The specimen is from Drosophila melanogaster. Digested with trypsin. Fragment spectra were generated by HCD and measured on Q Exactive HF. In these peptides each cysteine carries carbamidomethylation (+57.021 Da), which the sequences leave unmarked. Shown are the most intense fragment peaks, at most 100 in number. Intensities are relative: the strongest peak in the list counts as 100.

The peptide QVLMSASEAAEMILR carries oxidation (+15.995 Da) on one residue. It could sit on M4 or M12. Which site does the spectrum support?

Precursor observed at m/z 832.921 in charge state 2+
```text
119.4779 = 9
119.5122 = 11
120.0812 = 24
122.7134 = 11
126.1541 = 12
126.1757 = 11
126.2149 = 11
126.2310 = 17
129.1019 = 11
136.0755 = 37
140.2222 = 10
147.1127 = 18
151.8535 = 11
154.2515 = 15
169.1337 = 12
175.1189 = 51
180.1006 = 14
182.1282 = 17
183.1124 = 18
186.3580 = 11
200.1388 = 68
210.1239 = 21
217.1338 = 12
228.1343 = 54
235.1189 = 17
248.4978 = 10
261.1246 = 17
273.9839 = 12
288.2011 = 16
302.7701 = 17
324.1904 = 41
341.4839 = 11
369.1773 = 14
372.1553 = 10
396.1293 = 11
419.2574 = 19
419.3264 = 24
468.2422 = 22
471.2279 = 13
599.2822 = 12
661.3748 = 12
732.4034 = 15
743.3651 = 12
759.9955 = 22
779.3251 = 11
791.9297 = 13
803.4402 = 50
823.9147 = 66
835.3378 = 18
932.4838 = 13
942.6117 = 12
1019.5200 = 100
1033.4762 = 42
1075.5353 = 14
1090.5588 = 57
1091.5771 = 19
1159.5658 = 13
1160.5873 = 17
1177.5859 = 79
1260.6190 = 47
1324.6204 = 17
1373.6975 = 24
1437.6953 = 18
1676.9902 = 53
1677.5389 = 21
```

y9 at 1019.5200, y10 at 1090.5588 and y11 at 1177.5859 can be matched with the modification on M4, but not with it on M12. The residue carrying it is M4: QVLM[Oxidation]SASEAAEMILR.

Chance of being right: 99%
Ion assignments: y1 (175.1189); y2 (288.2011); y5 (661.3748); y6 (732.4034); y7 (803.4402); y8 (932.4838); y9 (1019.5200); y10 (1090.5588); y11 (1177.5859); y12 (1324.6204); y13 (1437.6953); b2 (228.1343); y11-H2O (1159.5658); y12-CH4SO (1260.6190); y13-CH4SO (1373.6975); b2-H2O (210.1239); b3-NH3 (324.1904); b4-NH3 (471.2279); a2 (200.1388); parent-H2O++ (823.9147); int LM[Oxidation] (261.1246)